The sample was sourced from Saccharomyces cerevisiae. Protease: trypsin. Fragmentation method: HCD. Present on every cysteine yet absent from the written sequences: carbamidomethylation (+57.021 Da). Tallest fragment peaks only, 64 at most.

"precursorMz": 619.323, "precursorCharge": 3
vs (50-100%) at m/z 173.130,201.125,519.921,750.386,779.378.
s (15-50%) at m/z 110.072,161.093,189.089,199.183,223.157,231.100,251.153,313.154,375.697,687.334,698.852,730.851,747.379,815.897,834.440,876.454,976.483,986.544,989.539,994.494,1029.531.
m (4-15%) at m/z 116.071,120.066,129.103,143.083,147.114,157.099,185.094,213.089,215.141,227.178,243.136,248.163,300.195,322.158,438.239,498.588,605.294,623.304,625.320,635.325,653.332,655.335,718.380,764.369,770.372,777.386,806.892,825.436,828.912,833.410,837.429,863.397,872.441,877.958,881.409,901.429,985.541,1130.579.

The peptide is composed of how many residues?
Peptide length = 17 residues.

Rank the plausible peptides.
1. TSSSLLHTPVDLNNETK (prob. 0.99)

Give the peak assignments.
m/z 161.093: a2
m/z 1029.531: y9
m/z 110.072: immonium H
m/z 834.440: y15^2
m/z 189.089: b2
m/z 825.436: y15-H2O^2
m/z 129.103: y1-H2O
m/z 833.410: y7
m/z 1130.579: y10
m/z 877.958: y16^2
m/z 718.380: y6
m/z 147.114: y1
m/z 625.320: y11-H2O^2
m/z 605.294: y5
m/z 248.163: y2
m/z 116.071: y2-NH3^2

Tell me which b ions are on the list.
b2.